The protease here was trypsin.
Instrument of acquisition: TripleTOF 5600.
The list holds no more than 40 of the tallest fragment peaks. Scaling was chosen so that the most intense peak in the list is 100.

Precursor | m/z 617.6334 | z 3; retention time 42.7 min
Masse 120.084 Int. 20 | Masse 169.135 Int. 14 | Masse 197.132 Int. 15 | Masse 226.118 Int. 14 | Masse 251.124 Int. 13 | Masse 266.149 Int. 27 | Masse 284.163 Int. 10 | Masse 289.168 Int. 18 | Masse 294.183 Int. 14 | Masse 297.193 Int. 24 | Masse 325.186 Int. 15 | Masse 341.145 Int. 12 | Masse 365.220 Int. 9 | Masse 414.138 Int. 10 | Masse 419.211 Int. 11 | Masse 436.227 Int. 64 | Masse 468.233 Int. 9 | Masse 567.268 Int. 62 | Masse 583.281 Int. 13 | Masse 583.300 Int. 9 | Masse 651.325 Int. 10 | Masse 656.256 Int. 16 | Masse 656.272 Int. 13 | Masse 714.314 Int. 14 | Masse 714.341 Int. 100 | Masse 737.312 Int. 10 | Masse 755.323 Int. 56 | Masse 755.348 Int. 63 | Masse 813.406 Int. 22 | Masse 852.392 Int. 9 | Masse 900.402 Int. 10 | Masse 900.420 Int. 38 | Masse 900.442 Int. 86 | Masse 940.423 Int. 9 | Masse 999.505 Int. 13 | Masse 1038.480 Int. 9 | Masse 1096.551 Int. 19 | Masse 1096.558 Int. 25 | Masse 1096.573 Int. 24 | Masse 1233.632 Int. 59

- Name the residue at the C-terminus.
  Arginine, i.e. R.

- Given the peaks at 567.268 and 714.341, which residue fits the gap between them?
  Here the gap is 147.073, a match for phenylalanine (F) with its residue mass of 147.068.

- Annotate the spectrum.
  {"Imm-F": 120.084, "int PAG": 226.118, "int PAGV": 325.186, "int DPAG": 341.145, "y4-NH3": 419.211, "y4": 436.227, "y5": 567.268, "b6": 656.272, "y6": 714.341, "b7-H2O": 737.312, "b7": 755.348, "y7": 813.406, "b8": 852.392, "y8": 900.442, "y9": 999.505, "b10": 1038.480, "y10": 1096.558}

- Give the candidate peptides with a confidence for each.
  WEDPAGVPVSVFMFGGR 99%

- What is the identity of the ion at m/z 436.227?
  m/z 436.227 corresponds to y4, i.e. the last 4 residues (FGGR), charge 1+.